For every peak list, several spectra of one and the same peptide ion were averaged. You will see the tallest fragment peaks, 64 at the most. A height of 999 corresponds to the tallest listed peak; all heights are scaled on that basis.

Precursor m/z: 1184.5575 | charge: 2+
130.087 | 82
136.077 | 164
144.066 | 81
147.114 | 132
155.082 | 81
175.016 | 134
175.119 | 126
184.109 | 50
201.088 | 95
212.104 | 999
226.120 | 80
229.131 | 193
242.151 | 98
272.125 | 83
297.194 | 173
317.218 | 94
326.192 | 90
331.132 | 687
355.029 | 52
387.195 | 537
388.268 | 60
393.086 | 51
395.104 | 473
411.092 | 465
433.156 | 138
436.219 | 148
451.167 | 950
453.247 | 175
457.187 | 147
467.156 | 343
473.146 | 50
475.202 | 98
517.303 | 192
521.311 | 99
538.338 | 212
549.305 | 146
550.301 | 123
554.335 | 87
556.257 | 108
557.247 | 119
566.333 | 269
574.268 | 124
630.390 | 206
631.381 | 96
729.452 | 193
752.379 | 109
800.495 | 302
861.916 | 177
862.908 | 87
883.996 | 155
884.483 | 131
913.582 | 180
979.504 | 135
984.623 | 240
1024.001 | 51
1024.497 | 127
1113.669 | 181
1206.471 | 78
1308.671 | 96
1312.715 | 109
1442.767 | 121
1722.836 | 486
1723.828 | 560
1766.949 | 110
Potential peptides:
  GALPNIPGME(+79.97)LTDNLMAFVER (probable, 90%)
Modified residues: phosphorylation on E10 | Elemental formula: C100H163N26O34PS2 | Monoisotopic mass: 2367.1004 Da | Share of listed intensity explained: 13% | Bonds covered: 8 of 20 | Protein match: Mannitol-1-phosphate 5-dehydrogenase (mtlD, P09424) | Location: 191-211
Assignments:
* 175.119 = y1
* 242.151 = b3
* 436.219 = b5-NH3
* 453.247 = b5
* 538.338 = a6
* 549.305 = b6-NH3
* 550.301 = y4
* 566.333 = b6
* 752.379 = y6
* 979.504 = y8
* 1308.671 = y11

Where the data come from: Sample organism: Escherichia coli. The spectra were recorded with HCD fragmentation.